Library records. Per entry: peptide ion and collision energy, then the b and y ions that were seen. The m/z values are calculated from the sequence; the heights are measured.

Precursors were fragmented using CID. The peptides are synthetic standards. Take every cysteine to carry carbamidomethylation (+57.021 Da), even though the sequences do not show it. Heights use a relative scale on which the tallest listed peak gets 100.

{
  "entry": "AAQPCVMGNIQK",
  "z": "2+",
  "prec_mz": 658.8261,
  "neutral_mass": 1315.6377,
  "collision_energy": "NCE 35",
  "mz_array": [271.1401, 275.1714, 345.6838, 368.1928, 388.2554, 502.2984, 523.7597, 528.2235, 559.3198, 587.7890, 623.3076, 627.2919, 690.3604, 758.3324, 789.4287, 815.3539, 929.3968, 949.4594, 1042.4808, 1046.5122, 1170.5394],
  "intensity_array": [10, 2, 1, 1, 3, 3, 42, 3, 11, 25, 6, 13, 11, 7, 2, 3, 2, 2, 5, 100, 6],
  "assignment": ["b3", "y2", "y6^2", "b4", "y3", "y4", "y9^2", "b5", "y5", "y10^2", "y11^2", "b6", "y6", "b7", "y7", "b8", "b9", "y8", "b10", "y9", "b11"]
}

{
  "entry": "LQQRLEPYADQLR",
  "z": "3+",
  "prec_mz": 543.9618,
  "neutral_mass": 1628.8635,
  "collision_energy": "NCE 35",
  "mz_array": [208.6344, 242.1499, 288.2030, 301.6665, 320.2005, 370.2085, 383.1981, 384.7218, 416.2616, 431.7245, 433.2481, 496.2458, 514.7798, 526.3096, 531.2885, 602.3256, 607.8118, 630.8384, 639.3937, 671.8411, 694.8677, 728.3832, 758.8970, 765.3890, 768.4363, 862.4418],
  "intensity_array": [2, 12, 2, 4, 2, 8, 4, 42, 8, 100, 14, 5, 20, 63, 54, 29, 4, 5, 7, 4, 80, 7, 11, 10, 57, 41],
  "assignment": ["y3^2", "b2", "y2", "y5^2", "b5^2", "b3", "y6^2", "b6^2", "y3", "y7^2", "b7^2", "y8^2", "b8^2", "b4", "y4", "y5", "b10^2", "y10^2", "b5", "b11^2", "y11^2", "b12^2", "y12^2", "y6", "b6", "y7"]
}

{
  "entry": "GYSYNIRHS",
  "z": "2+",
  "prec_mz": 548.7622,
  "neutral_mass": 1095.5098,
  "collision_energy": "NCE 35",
  "mz_array": [221.0921, 243.1088, 308.1241, 395.2037, 399.2099, 438.7198, 471.1874, 496.2408, 512.2939, 520.2514, 585.2303, 626.3369, 698.3144, 789.4002, 854.4155, 876.4323],
  "intensity_array": [18, 15, 13, 26, 49, 100, 8, 92, 28, 10, 3, 54, 10, 38, 28, 49],
  "assignment": ["b2", "y2", "b3", "y6^2", "y3", "y7^2", "b4", "b8^2", "y4", "y8^2", "b5", "y5", "b6", "y6", "b7", "y7"]
}

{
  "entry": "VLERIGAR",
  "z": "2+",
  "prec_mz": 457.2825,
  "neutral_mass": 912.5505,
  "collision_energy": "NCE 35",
  "mz_array": [175.1190, 208.6344, 213.1598, 246.1561, 286.6850, 303.1775, 334.7081, 342.2024, 351.2063, 370.2267, 407.7483, 416.2616, 498.3035, 572.3627, 611.3875, 668.4090, 701.4053, 739.4461],
  "intensity_array": [38, 1, 18, 3, 100, 26, 1, 7, 11, 3, 20, 44, 21, 3, 6, 8, 5, 47],
  "assignment": ["y1", "y4^2", "b2", "y2", "y5^2", "y3", "b6^2", "b3", "y6^2", "b7^2", "y7^2", "y4", "b4", "y5", "b5", "b6", "y6", "b7"]
}

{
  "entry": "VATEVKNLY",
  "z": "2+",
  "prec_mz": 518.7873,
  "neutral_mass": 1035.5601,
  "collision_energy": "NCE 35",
  "mz_array": [171.1128, 182.0812, 269.1552, 272.1605, 295.1652, 314.6869, 318.6894, 371.7083, 383.2107, 401.2031, 409.2082, 428.2504, 433.7346, 469.2531, 500.2715, 537.3031, 628.3665, 636.3715, 742.4094, 765.4141, 855.4935, 866.4618, 937.4989],
  "intensity_array": [7, 52, 14, 9, 7, 12, 3, 3, 12, 15, 4, 89, 49, 5, 52, 22, 3, 29, 11, 16, 100, 46, 4],
  "assignment": ["b2", "y1", "y4^2", "b3", "y2", "b6^2", "y5^2", "b7^2", "y6^2", "b4", "y3", "b8^2", "y7^2", "y8^2", "b5", "y4", "b6", "y5", "b7", "y6", "b8", "y7", "y8"]
}

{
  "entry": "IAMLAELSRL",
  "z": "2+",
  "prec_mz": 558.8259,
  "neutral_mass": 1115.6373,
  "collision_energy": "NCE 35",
  "mz_array": [185.1284, 288.2030, 316.1689, 375.2350, 401.2451, 429.2530, 466.7653, 488.3191, 493.2786, 500.2901, 617.3617, 629.3327, 688.3988, 742.4167, 801.4828, 829.4488, 932.5234, 985.5499, 1003.5605],
  "intensity_array": [4, 16, 12, 20, 8, 12, 12, 14, 100, 14, 28, 10, 40, 18, 16, 10, 14, 18, 2],
  "assignment": ["b2", "y2", "b3", "y3", "y7^2", "b4", "y8^2", "y4", "b9^2", "b5", "y5", "b6", "y6", "b7", "y7", "b8", "y8", "b9", "y9"]
}

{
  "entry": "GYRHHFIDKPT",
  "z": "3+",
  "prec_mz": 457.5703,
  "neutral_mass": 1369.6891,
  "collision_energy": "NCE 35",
  "mz_array": [217.1183, 257.6297, 326.1591, 345.2133, 360.7000, 377.1932, 399.6934, 429.2294, 460.2402, 497.7589, 514.2521, 573.3243, 575.8094, 577.7963, 626.3227, 651.3110, 720.3926, 798.3794, 911.4635, 1026.4905],
  "intensity_array": [24, 3, 46, 5, 9, 14, 76, 72, 2, 5, 100, 40, 5, 31, 7, 22, 25, 3, 2, 3],
  "assignment": ["y2", "b4^2", "b5^2", "y3", "y6^2", "b3", "b6^2", "y7^2", "y4", "y8^2", "b4", "y5", "y9^2", "b9^2", "b10^2", "b5", "y6", "b6", "b7", "b8"]
}

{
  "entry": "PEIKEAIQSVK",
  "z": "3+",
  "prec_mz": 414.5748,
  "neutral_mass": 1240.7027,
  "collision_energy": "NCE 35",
  "mz_array": [147.1128, 227.1026, 231.1396, 234.6445, 246.1812, 287.6816, 299.1658, 323.2001, 333.2133, 334.6843, 340.1867, 387.7214, 391.2263, 451.7689, 455.2556, 461.2718, 468.2816, 498.7717, 508.3109, 548.3058, 572.8323, 574.3559, 597.3243, 645.3930, 668.3614, 774.4356, 781.4454, 902.5306, 909.5040, 996.5360],
  "intensity_array": [9, 35, 2, 2, 4, 7, 14, 2, 27, 18, 15, 1, 13, 27, 8, 53, 11, 14, 100, 4, 52, 29, 5, 27, 9, 23, 4, 2, 1, 2],
  "assignment": ["y1", "b2", "y4^2", "b4^2", "y2", "y5^2", "b5^2", "y6^2", "y3", "b6^2", "b3", "y7^2", "b7^2", "y8^2", "b8^2", "y4", "b4", "b9^2", "y9^2", "b10^2", "y10^2", "y5", "b5", "y6", "b6", "y7", "b7", "y8", "b8", "b9"]
}

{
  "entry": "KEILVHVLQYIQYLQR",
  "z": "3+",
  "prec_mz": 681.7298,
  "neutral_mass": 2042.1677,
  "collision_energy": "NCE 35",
  "mz_array": [258.1448, 292.1943, 303.1775, 354.1954, 360.7238, 371.2289, 410.7374, 416.2616, 466.8000, 484.3130, 492.2691, 530.8293, 556.2984, 579.3250, 583.3813, 612.8404, 662.3746, 668.9030, 707.3835, 720.4403, 730.9041, 732.9323, 780.4383, 814.4639, 819.5087, 820.4676, 836.9803, 871.0060, 893.5223, 932.5928, 935.0353, 958.0436, 983.5309, 1060.6514, 1111.5895, 1223.7147, 1224.6736, 1323.7419, 1336.7987, 1460.8009],
  "intensity_array": [4, 1, 13, 4, 24, 4, 28, 21, 20, 8, 6, 30, 9, 60, 27, 93, 7, 48, 100, 25, 39, 47, 11, 29, 25, 60, 17, 36, 47, 16, 30, 83, 54, 9, 30, 6, 22, 4, 4, 1],
  "assignment": ["b2", "b5^2", "y2", "y5^2", "b6^2", "b3", "y6^2", "y3", "b8^2", "b4", "y7^2", "b9^2", "y8^2", "y4", "b5", "y9^2", "y10^2", "b11^2", "y5", "b6", "y11^2", "b12^2", "y12^2", "b13^2", "b7", "y6", "y13^2", "b14^2", "y14^2", "b8", "b15^2", "y15^2", "y7", "b9", "y8", "b10", "y9", "y10", "b11", "y11"]
}

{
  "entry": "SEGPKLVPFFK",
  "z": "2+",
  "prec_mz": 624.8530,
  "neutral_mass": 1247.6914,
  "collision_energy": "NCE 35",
  "mz_array": [217.0819, 294.1812, 404.7318, 439.7786, 441.2496, 488.3049, 499.2511, 516.8157, 538.3024, 581.3370, 612.3351, 637.3708, 711.4036, 750.4549, 808.4564, 878.5499, 955.5247, 975.6026, 1032.6240, 1102.5931],
  "intensity_array": [3, 14, 4, 3, 3, 9, 4, 100, 46, 4, 4, 11, 34, 13, 2, 3, 31, 3, 6, 21],
  "assignment": ["b2", "y2", "b8^2", "y7^2", "y3", "y8^2", "b5", "y9^2", "y4", "y10^2", "b6", "y5", "b7", "y6", "b8", "y7", "b9", "y8", "y9", "b10"]
}

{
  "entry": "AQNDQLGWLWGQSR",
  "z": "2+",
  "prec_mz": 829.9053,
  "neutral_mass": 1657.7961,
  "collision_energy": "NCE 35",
  "mz_array": [262.1510, 314.1459, 390.2096, 429.1729, 447.2310, 557.2314, 615.8226, 633.3104, 670.3155, 727.3369, 730.3575, 746.3944, 794.3868, 913.4163, 932.4737, 989.4952, 1026.5004, 1102.5792, 1212.5796, 1230.6378, 1269.6011, 1345.6648, 1397.6597, 1459.7076, 1484.6917],
  "intensity_array": [7, 1, 7, 11, 83, 5, 4, 98, 25, 7, 16, 90, 2, 26, 28, 100, 32, 30, 35, 14, 4, 7, 9, 10, 4],
  "assignment": ["y2", "b3", "y3", "b4", "y4", "b5", "y10^2", "y5", "b6", "b7", "y12^2", "y6", "y13^2", "b8", "y7", "y8", "b9", "y9", "b10", "y10", "b11", "y11", "b12", "y12", "b13"]
}

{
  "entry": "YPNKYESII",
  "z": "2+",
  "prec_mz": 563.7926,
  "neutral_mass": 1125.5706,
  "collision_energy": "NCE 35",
  "mz_array": [245.1860, 261.1234, 332.2180, 375.1663, 376.7131, 398.1872, 433.7346, 441.7032, 461.2606, 482.2609, 498.2453, 503.2613, 624.3239, 666.3246, 752.4189, 795.3672, 866.4618, 882.3992, 963.5146, 995.4833],
  "intensity_array": [15, 9, 9, 4, 4, 11, 15, 13, 4, 87, 100, 13, 4, 6, 6, 33, 31, 35, 11, 57],
  "assignment": ["y2", "b2", "y3", "b3", "y6^2", "b6^2", "y7^2", "b7^2", "y4", "y8^2", "b8^2", "b4", "y5", "b5", "y6", "b6", "y7", "b7", "y8", "b8"]
}